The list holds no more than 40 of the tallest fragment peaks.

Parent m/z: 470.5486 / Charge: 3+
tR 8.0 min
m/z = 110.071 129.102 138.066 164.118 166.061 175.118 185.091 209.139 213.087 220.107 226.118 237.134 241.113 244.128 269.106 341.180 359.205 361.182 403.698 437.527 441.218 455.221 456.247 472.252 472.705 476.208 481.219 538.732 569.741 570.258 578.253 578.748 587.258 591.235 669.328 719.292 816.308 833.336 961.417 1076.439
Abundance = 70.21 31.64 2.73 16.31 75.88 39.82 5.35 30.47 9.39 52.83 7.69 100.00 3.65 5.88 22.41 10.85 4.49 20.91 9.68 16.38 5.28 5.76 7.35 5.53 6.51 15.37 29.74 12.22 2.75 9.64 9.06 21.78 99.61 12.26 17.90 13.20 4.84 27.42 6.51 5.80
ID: VHPDKNQDDADR (confidence 90%)
Calculated mass: 1408.6331 Da
Precursor error: -6.5 ppm
Bond coverage: 10 of 11
Protein match: DnaJ homolog subfamily C member 8 (DNAJC8, O75937)
Species: Homo sapiens
Observed mass: 1408.624 Da
Residues the ladder does not order: A10-D11
Identified fragments: 110.071: Imm-H | 175.118: y1 | 185.091: internal PD-CO | 209.139: a2 | 213.087: internal PD | 237.134: b2 | 244.128: internal DK | 341.180: internal PDK | 361.182: y3 | 437.527: y11 3+ | 455.221: internal PDKN | 472.705: y8-NH3 2+ | 476.208: y4 | 481.219: y8 2+ | 538.732: y9 2+ | 578.253: y10-H2O 2+ | 578.748: y10-NH3 2+ | 587.258: y10 2+ | 591.235: y5 | 719.292: y6 | 816.308: y7-NH3 | 833.336: y7

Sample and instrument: The sample was taken from Homo sapiens. Experimental condition: strain: K562; treatment: none (nuclear proteome); extract: nuclear extract, FASP digest; method: label-free, UPS2 spike-in. Method used for fragmentation: HCD.